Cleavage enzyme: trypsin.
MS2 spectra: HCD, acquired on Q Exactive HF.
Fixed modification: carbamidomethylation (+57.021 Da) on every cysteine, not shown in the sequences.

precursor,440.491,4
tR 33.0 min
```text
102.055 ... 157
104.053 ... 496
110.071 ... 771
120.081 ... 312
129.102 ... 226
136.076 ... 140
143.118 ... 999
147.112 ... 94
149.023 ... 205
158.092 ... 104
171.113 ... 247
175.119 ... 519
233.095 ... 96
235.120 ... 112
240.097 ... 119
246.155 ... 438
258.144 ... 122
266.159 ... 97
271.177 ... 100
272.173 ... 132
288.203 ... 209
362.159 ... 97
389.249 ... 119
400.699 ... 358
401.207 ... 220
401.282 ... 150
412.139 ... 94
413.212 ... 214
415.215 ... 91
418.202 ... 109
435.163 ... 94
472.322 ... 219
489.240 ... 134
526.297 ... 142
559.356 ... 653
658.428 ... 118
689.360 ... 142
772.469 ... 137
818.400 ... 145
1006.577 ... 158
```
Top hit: MEQVHKPHNVSAIIR, probability 99%
Modifications: none
Molecular formula: C76H127N25O21S
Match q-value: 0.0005
Precursor neutral mass: 1757.935 Da
Peak labels: 175.12 -> y1, 288.20 -> y2, 401.28 -> y3, 472.32 -> y4, 559.36 -> y5, 658.43 -> y6, 772.47 -> y7, 1006.58 -> y9, 158.09 -> y1-NH3, 271.18 -> y2-NH3, 233.10 -> a2, 235.12 -> int PH, 258.14 -> int VSA, 266.16 -> int HK, 102.06 -> imm E, 104.05 -> imm M, 110.07 -> imm H